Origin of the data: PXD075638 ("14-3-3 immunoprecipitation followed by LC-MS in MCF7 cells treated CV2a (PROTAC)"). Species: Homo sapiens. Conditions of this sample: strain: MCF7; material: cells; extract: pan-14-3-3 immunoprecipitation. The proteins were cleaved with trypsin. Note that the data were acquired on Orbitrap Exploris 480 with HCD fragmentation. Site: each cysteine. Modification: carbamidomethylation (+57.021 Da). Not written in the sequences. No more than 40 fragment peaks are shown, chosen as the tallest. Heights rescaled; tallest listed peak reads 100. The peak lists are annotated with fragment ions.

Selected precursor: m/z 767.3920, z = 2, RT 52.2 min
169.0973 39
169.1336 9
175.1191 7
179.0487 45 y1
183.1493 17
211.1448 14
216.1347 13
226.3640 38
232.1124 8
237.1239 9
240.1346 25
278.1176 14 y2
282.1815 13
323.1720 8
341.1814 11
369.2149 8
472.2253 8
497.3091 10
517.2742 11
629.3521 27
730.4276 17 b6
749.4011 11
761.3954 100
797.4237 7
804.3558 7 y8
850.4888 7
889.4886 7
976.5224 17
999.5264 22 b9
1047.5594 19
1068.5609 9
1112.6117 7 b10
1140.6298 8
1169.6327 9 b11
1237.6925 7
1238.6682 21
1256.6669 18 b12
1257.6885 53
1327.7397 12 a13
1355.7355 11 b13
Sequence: YLSRPLPGDLGSVC
Chance of being right: 90%
PTMs: only the fixed ones
Molecular formula: C67H108N18O21S
Calculated monoisotopic mass: 1532.7657 Da
Error: +2.4 ppm
Matched intensity: 23%
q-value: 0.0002
From protein: Pleckstrin homology domain-containing family A member 7 (PLEKHA7, Q6IQ23)
Position in protein: 1108-1121
Observed mass: 1532.769 Da
Residues the ladder does not order: Y1-L6, P7-D9